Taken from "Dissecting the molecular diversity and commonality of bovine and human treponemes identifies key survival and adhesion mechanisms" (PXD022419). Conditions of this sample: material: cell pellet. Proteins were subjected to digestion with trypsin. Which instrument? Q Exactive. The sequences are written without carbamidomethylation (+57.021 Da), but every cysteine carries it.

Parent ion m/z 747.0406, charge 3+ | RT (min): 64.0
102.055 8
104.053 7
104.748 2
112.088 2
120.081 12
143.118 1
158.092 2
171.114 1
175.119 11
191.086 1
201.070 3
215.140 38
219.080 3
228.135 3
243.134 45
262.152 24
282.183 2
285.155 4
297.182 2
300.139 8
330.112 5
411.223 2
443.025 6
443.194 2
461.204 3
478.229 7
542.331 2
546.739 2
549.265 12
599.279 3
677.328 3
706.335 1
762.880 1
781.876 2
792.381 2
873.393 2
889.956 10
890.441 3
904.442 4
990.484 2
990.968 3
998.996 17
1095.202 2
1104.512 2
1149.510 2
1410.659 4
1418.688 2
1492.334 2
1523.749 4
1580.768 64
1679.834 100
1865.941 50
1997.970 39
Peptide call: LEMSVVGINVAAENLQASESR, carrying a sodium ion in place of a proton (+21.982 Da) at an undetermined site - very likely, 90%
Source protein: Flagellin (HMPREF9195_01236, A0AA87NQR5) | Residues: 224-244 | Neutral mass: 2238.100 Da
Peak identities:
- 1679.834: y16
- 1580.768: y15
- 1865.941: y18
- 243.134: b2
- 215.140: a2
- 262.152: y2
- 998.996: y19(2+)
- 549.265: y5
- 175.119: y1
- 889.956: y17(2+)
- 102.055: Imm-E
- 104.053: Imm-M
- 478.229: y4
- 1523.749: y14
- 285.155: int(GIN)
- 1410.659: y13
- 904.442: y8
- 677.328: y6
- 461.204: b4
- 201.070: int(MS-18)
- 228.135: int(IN)
- 219.080: int(MS)
- 599.279: y11(2+)
- 781.876: y15-18(2+)
- 158.092: y1-17
- 990.484: y19-17(2+)
- 443.194: b4-18
- 112.088: Imm-R-17
- 191.086: int(MS-28)
- 143.118: int(GI-28)
- 171.114: int(GI)